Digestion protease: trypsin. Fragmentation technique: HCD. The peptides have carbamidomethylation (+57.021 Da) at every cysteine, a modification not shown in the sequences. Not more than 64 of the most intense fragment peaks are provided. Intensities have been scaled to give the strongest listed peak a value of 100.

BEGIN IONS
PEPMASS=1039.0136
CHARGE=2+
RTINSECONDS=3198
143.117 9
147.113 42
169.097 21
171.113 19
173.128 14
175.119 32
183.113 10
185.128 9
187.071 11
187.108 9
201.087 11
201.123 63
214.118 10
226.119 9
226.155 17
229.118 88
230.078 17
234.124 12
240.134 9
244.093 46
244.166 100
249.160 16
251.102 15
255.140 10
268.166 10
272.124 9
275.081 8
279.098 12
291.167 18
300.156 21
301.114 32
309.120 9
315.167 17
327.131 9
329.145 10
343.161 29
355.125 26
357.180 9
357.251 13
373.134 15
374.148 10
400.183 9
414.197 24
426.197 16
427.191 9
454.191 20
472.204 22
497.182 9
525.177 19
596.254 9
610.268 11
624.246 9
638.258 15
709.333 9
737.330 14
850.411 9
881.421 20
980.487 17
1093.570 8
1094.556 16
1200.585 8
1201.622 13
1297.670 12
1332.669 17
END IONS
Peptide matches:
1) VEAGDVNDAIIVGGCSYIPK | 0.99
PTMs: only the fixed ones
Elemental formula: C90H145N23O31S
Monoisotopic mass: 2076.0198 Da
Backbone bonds with an ion: 10 of 19
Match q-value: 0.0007
Precursor neutral mass: 2076.013 Da
Residues the ladder does not order: V1-E2, V6-I10, G13-Y17
Fragment assignments: 147.113: y(1); 201.123: a(2); 214.118: int(VGG); 226.155: y(2)-H2O; 229.118: b(2); 244.093: int(AGD); 244.166: y(2); 272.124: int(GDV); 275.081: int(GGC); 300.156: b(3); 301.114: int(NDA); 329.145: int(DVN); 343.161: int(AGDV); 357.180: b(4); 357.251: y(3); 373.134: int(EAGD); 374.148: int(VGGC); 400.183: int(VNDA); 414.197: int(NDAI); 454.191: b(5)-H2O; 472.204: b(5); 881.421: y(8); 980.487: y(9); 1093.570: y(10)